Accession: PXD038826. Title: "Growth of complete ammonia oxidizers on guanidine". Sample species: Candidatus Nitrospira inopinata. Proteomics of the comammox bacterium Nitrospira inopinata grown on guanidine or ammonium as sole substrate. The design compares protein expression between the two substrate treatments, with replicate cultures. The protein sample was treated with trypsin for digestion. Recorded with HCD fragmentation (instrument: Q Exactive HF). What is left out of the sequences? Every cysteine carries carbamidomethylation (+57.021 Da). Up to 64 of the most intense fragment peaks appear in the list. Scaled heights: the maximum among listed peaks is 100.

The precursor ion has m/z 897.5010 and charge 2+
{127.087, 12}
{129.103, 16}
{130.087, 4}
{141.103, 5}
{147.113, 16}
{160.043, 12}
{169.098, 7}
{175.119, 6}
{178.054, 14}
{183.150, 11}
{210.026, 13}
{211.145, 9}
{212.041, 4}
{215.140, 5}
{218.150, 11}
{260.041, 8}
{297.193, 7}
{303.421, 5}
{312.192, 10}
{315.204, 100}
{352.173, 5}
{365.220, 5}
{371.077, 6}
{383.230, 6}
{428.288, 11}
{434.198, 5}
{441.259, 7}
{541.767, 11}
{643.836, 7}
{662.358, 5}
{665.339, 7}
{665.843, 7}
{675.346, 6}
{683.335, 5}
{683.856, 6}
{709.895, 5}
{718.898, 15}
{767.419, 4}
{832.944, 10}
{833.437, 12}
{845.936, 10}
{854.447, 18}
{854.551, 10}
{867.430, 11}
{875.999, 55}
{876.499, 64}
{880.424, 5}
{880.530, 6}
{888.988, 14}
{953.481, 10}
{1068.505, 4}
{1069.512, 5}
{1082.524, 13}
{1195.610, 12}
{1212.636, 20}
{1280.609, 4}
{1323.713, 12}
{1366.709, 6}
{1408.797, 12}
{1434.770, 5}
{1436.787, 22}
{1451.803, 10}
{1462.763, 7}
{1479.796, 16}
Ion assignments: nothing assigned
Proposed sequence: unknown
Neutral mass: 1792.987 Da